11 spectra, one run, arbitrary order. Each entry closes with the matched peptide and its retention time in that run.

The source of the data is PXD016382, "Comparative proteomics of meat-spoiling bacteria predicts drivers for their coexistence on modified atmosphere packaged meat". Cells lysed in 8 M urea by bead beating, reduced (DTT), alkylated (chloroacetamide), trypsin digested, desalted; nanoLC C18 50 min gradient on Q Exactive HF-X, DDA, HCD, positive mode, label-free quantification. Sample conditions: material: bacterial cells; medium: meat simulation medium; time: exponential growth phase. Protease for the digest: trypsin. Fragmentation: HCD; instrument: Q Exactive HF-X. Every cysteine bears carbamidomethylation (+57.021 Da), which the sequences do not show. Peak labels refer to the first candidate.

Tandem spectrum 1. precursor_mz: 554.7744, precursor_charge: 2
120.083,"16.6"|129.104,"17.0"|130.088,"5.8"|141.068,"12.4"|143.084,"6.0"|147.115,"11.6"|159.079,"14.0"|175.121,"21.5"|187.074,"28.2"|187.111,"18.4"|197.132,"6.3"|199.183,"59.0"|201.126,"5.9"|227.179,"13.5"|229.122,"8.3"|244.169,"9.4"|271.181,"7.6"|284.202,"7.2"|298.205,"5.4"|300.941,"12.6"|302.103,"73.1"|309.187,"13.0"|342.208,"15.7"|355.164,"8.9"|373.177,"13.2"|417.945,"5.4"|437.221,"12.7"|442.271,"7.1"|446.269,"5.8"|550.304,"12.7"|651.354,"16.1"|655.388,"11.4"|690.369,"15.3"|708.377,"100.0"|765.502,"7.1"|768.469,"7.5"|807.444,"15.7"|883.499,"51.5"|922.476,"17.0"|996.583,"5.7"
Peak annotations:
mz,ion
708.377,y6
302.103,b3
187.074,b2
175.121,y1
922.476,y8
120.083,immonium F
651.354,y5
807.444,y7
690.369,y6-18
159.079,a2
373.177,internal DVGT
550.304,y4
437.221,y3
Proposed peptides:
  ADDVGTLFDR, 0.99
Probable co-eluting peptide: LIDIVNPTPK/2 at m/z 555.34, with y1 147.115, b2 227.179, y2 244.169, b3 342.208, y4 442.271, y6 655.388, y7 768.469, y8 883.499, y9 996.583
Recorded at 45.7 min

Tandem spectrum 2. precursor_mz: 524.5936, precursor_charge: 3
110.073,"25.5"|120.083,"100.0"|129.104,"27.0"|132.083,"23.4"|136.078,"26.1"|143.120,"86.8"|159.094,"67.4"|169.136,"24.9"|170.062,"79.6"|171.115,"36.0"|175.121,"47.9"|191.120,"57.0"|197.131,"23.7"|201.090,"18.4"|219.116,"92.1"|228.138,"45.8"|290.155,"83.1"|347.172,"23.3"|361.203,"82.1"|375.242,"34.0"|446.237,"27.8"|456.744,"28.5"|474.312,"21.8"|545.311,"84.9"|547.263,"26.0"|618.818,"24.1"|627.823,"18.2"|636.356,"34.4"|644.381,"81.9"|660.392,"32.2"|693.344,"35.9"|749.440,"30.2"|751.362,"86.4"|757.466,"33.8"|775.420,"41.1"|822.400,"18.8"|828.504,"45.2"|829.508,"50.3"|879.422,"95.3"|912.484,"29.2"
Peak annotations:
mz,ion
159.094,immonium W
175.121,y1
775.420,y6
693.344,y11(2+)
375.242,y3
660.392,y5
912.484,y7
456.744,y7(2+)
110.073,immonium H
618.818,y10-18(2+)
474.312,y4
627.823,y10(2+)
Proposed peptides:
  WMENVHDWVISR, 0.99
Probable co-eluting peptide: FAALVVVGDR/2 at m/z 523.81, with b2 219.116, b3 290.155, y3 347.172, y5 545.311, y6 644.381, b8 757.466, y8 828.504
Recorded at 50.1 min

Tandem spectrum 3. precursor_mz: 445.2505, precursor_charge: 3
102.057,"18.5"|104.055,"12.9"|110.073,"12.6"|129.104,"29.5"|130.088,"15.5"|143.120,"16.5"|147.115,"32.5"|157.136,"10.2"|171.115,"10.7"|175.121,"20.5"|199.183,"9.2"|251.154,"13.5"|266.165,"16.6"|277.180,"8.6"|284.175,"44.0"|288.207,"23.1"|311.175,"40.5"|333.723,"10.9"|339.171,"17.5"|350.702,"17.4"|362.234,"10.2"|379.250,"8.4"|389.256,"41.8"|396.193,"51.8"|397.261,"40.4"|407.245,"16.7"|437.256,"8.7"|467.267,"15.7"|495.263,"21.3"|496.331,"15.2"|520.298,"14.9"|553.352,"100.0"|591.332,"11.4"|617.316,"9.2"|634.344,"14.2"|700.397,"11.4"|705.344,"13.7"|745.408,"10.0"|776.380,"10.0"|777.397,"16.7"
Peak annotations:
mz,ion
389.256,y3
288.207,y2
175.121,y1
102.057,immonium E
350.702,b6(2+)
520.298,y4
634.344,y5
104.055,immonium M
700.397,b6
617.316,y5-17
Proposed peptides:
  KLIESENMTLR, 0.99
Recorded at 37.2 min

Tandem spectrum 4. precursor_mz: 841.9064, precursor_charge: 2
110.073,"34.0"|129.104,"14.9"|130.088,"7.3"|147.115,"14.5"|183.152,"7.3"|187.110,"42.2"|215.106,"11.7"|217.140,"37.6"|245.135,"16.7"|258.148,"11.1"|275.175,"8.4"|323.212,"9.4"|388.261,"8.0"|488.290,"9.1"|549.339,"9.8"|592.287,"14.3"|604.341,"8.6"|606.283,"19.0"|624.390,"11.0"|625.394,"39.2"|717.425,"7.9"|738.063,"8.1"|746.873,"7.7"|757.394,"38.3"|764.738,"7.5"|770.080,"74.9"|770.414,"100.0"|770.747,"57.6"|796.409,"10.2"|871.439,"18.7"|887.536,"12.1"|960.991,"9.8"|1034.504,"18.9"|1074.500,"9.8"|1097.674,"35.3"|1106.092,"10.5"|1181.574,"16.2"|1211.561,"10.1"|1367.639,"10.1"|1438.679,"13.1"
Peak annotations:
mz,ion
757.394,y7
217.140,a2
1034.504,y9
871.439,y8
245.135,b2
1181.574,y10
1438.679,y13
1367.639,y12
488.290,y4
Proposed peptides:
  MIAGEFYNPGDAELR, 0.99
Recorded at 49.9 min

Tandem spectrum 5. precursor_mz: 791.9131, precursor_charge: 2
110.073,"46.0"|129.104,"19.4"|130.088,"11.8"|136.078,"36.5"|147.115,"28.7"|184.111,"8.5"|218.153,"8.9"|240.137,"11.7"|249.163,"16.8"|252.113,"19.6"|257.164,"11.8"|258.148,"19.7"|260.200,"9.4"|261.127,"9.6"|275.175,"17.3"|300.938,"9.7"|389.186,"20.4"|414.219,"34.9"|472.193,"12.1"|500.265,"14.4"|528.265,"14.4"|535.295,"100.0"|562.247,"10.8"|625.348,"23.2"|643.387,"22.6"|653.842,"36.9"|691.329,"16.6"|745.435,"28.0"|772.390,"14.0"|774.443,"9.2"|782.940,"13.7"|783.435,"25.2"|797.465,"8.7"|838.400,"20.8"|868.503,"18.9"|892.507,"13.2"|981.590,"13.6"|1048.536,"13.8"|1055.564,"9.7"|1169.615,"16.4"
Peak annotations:
mz,ion
535.295,y4
110.073,immonium H
653.842,y10(2+)
136.078,immonium Y
414.219,b3
147.115,y1
745.435,y6
838.400,b6
389.186,internal PYQ
258.148,y2-17
252.113,internal HN
129.104,y1-18
275.175,y2
249.163,a2
691.329,b5
1169.615,y9
528.265,b4
500.265,a4
1048.536,b8
892.507,y7
257.164,y2-18
130.088,y1-17
562.247,internal HNYF
1055.564,y8
261.127,internal PY
Proposed peptides:
  YIHNYFPIPYQK, 0.90
Recorded at 47.9 min

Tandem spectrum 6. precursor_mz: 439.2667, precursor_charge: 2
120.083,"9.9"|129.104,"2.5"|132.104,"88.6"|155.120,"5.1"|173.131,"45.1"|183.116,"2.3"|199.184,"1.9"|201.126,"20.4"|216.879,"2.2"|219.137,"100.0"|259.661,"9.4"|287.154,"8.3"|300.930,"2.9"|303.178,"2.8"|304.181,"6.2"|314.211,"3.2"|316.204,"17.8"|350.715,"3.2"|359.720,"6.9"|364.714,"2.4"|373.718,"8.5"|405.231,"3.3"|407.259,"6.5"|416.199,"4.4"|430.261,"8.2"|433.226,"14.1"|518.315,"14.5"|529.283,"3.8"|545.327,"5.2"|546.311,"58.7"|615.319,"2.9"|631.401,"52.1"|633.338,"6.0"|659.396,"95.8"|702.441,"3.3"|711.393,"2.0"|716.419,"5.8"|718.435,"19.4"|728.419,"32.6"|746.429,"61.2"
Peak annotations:
mz,ion
219.137,y2
659.396,b5
132.104,y1
746.429,b6
546.311,b4
631.401,a5
728.419,b6-18
201.126,y2-18
718.435,a6
518.315,a4
433.226,b3
120.083,immonium F
373.718,b6(2+)
287.154,b2-17
430.261,prec-18(2+)
304.181,b2
416.199,b3-17
529.283,b4-17
405.231,a3
314.211,y3-18
364.714,b6-18(2+)
Proposed peptides:
  FRELLSI, 0.99
Recorded at 53.2 min

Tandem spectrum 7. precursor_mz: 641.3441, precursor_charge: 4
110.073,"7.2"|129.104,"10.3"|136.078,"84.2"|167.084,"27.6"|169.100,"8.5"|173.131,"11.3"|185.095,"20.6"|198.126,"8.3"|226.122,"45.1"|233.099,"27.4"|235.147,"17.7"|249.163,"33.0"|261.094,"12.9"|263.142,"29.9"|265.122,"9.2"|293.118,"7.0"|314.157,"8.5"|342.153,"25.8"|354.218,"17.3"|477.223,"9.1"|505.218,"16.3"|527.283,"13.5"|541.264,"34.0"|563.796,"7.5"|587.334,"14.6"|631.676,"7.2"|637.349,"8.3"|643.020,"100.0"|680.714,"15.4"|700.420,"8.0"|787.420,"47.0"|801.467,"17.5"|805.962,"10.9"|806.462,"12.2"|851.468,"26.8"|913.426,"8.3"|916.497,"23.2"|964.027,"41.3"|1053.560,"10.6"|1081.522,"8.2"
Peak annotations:
mz,ion
643.020,y16(3+)
136.078,immonium Y
787.420,y13(2+)
226.122,internal PQ
964.027,y16(2+)
263.142,internal VY
233.099,a2
851.468,y14(2+)
342.153,b3-18
916.497,y8
235.147,internal VY-28
801.467,y7
354.218,internal PQK
505.218,b4-18
680.714,y17(3+)
587.334,y5
527.283,y9(2+)
261.094,b2
1053.560,y9
198.126,internal PQ-28
700.420,y6
110.073,immonium H
Proposed peptides:
  EMVYIPQKPYLFHDTLANNIR, 0.99
Recorded at 51.6 min

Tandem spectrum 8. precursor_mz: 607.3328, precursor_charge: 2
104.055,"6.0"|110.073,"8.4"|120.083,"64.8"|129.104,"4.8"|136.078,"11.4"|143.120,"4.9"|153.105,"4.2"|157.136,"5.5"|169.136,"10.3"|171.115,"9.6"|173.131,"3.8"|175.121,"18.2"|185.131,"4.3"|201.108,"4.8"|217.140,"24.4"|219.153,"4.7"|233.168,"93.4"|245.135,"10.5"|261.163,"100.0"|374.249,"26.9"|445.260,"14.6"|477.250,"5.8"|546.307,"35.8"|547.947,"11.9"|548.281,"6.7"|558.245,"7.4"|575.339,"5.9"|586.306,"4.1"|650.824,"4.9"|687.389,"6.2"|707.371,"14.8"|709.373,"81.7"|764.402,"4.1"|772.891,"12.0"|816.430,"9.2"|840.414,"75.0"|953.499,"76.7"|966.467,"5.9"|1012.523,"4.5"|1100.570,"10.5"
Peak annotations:
mz,ion
261.163,b2
233.168,a2
709.373,y6
953.499,y8
840.414,y7
120.083,immonium F
546.307,y5
374.249,b3
217.140,internal LM-28
175.121,y1
445.260,y4
136.078,immonium Y
245.135,internal LM
1100.570,y9
104.055,immonium M
477.250,y8(2+)
Proposed peptides:
  LFLMYTGNVR, 0.99
Recorded at 53.1 min

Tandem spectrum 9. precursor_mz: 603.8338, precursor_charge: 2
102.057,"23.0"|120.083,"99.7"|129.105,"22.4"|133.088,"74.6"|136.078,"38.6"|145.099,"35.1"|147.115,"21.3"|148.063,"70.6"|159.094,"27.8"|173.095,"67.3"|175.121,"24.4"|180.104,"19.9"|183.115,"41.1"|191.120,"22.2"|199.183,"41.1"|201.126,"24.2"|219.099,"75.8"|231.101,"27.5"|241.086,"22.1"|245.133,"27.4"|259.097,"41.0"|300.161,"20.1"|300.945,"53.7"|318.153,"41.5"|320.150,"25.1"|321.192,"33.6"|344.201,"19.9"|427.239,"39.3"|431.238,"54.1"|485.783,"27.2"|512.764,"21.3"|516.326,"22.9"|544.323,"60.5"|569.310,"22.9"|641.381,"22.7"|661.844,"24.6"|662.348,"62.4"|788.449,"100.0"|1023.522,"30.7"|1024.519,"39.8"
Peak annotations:
mz,ion
788.449,b7
120.083,immonium F
219.099,y2
148.063,y1
544.323,b5
431.238,b4
318.153,b3
320.150,y3
102.057,immonium E
516.326,a5
641.381,b6
344.201,internal PFV
Proposed peptides:
  IM[Oxidation]GLLPFVTAE, 0.99
Recorded at 65.0 min

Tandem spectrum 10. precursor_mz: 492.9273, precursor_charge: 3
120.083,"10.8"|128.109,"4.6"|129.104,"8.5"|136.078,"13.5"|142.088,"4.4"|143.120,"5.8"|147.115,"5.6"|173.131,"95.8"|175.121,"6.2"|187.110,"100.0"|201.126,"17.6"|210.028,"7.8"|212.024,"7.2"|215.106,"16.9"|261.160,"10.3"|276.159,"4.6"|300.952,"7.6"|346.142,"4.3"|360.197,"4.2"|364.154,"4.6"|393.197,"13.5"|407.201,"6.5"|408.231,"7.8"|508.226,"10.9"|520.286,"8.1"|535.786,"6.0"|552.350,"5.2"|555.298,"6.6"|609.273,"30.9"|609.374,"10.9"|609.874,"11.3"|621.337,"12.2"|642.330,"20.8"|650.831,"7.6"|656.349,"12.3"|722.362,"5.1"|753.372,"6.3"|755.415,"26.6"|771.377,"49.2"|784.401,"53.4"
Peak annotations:
mz,ion
609.273,y5
755.415,b7
642.330,b6
393.197,y3
508.226,y4
175.121,y1
722.362,y6
Proposed peptides:
  GADRIELITDSMR, 0.99
Probable co-eluting peptide: SIYTLMEK/2 at m/z 492.76, with y1 147.115, b2 201.126, y2 276.159, y3 407.201, y4 520.286, y5 621.337, y6 784.401
Recorded at 45.2 min

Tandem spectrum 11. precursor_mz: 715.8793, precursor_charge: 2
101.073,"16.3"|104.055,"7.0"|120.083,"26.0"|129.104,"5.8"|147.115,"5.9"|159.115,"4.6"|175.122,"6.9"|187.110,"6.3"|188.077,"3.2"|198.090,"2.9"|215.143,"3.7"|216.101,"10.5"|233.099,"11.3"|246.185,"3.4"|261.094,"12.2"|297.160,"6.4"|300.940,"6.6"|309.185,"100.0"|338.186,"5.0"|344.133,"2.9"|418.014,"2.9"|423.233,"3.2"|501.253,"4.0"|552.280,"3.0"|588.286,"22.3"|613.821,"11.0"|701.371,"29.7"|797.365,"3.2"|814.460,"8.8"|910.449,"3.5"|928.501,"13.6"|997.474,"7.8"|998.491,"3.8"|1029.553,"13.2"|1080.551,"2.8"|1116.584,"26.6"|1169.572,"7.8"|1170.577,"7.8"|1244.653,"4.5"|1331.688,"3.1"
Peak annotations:
mz,ion
701.371,y5
1116.584,y9
588.286,y4
101.073,immonium Q
928.501,y7
1029.553,y8
613.821,y10-18(2+)
814.460,y6
175.122,y1
297.160,b3-18
187.110,b2
338.186,y2
159.115,a2
1244.653,y10
501.253,y3
1331.688,y11
Proposed peptides:
  VSQSTNILSYYR, 0.99
Recorded at 46.4 min